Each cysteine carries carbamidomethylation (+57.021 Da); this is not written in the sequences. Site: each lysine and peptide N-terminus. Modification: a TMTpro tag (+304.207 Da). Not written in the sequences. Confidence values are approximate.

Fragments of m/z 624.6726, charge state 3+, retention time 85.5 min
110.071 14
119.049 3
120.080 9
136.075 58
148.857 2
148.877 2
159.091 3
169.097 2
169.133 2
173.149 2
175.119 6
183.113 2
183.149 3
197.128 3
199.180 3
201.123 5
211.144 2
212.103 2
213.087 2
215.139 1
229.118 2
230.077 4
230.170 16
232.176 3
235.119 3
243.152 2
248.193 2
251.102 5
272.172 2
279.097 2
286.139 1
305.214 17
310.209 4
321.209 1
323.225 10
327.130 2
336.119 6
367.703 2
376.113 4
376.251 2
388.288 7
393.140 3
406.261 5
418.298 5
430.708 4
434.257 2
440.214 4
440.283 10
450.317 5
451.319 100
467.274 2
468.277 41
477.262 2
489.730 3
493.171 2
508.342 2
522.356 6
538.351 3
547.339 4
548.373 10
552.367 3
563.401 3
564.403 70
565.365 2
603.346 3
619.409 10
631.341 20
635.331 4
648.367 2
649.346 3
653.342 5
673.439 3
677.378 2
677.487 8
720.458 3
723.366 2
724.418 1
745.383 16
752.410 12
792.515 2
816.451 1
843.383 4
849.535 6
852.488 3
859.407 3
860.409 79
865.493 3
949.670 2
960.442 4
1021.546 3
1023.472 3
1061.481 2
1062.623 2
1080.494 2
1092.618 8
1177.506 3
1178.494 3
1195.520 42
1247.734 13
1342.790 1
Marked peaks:
ion	m/z
y1 +K	451.319
y2 +I	564.403
y3 +I	677.487
y4 +D	792.515
y5 +G	849.535
b1 +Y	468.277
b2 +Y	631.341
b3 +N	745.383
b4 +D	860.409
b5 +Y	1023.472
b6 +G	1080.494
b7 +D	1195.520
b4-NH3	843.383
b7-H2O	1177.506
b7-NH3	1178.494
a1	440.283
a2	603.346
internal DI-CO	201.123
internal DI	229.118
internal ND	230.077
internal DY-CO	251.102
internal DY	279.097
internal GDI	286.139
internal DYG	336.119
internal YND	393.140
immonium Y	136.075
tag ion	305.214
Possible identities:
1) YYNDYGDIIK 0.99
Modifications: only the fixed ones | Error: -0.1 ppm | Cleavages seen: 9 of 9
Likely interfering peptide: SSSSVLSSLTPAK, charge 3, m/z 624.70; its peaks: y2 522.356, y3 619.409, b4 653.342, y4 720.458, b5 752.410, b6 865.493

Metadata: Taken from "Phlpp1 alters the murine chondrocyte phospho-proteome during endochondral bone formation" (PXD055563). The sample was sourced from Mus musculus. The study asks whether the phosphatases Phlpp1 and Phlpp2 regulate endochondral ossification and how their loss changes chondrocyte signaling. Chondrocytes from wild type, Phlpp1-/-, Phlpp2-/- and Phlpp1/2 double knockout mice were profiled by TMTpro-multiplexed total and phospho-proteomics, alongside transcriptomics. Sample details: material: chondrocytes; extract: total protein (unenriched); fraction: 03. Proteins were proteolysed with trypsin. Source instrument: Orbitrap Fusion Lumos.